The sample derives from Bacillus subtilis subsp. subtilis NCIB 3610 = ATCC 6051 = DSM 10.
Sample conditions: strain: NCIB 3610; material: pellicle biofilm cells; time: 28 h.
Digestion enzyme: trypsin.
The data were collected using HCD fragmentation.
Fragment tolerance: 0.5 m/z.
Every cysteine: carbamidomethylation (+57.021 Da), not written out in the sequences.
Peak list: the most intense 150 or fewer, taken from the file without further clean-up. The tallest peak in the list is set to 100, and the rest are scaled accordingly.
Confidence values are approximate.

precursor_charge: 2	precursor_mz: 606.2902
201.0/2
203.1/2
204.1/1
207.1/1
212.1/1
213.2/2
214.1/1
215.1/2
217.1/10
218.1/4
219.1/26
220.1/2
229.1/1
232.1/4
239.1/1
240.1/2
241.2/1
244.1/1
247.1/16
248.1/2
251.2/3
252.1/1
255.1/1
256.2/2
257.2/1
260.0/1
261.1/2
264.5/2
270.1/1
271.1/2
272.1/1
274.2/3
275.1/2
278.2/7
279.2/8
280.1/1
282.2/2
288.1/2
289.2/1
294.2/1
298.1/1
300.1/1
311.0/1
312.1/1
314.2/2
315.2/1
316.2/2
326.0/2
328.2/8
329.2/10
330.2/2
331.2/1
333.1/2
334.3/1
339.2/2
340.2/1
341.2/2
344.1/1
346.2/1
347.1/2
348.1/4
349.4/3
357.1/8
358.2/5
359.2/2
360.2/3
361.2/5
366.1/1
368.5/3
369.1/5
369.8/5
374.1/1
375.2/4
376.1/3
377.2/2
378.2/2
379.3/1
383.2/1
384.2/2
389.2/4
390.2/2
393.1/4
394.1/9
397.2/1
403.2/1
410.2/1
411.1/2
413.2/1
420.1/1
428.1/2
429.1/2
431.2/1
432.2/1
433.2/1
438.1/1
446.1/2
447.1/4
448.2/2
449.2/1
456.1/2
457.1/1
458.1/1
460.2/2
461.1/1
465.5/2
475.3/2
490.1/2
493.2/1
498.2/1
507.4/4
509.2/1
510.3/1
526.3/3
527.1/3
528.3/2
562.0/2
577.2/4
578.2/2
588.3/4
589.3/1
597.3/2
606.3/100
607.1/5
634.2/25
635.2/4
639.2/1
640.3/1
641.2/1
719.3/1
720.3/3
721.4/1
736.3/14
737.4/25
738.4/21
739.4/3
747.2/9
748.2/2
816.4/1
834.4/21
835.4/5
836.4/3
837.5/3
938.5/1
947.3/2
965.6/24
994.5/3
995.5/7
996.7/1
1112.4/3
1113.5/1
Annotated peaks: 232.1: y2 | 361.2: y3 | 577.2: y5 | 634.2: y6 | 747.2: y7 | 834.4: y8 | 1112.4: y10 | 247.1: b2 | 378.2: b3 | 215.1: y2-17 | 344.1: y3-17 | 816.4: y8-18 | 229.1: b2-18 | 360.2: b3-18 | 447.1: b4-18 | 219.1: a2 | 448.2: b4-18 iso1 | 748.2: y7 iso1 | 835.4: y8 iso1 | 1113.5: y10 iso1
Best match: VFMSIGSEEGR
Est. probability: 0.99
Alternative assignments: none in contention
Mods: none; Chemical formula: C51H82N14O18S; Monoisotopic mass: 1210.5652 Da; Bonds covered: 8 of 10; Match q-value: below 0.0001; Protein: Uncharacterized protein YbbA (ybbA, P55192); Species: Bacillus subtilis; Measured neutral mass: 1210.566 Da; Residues whose order the peaks leave open: S7-E8, G10-R11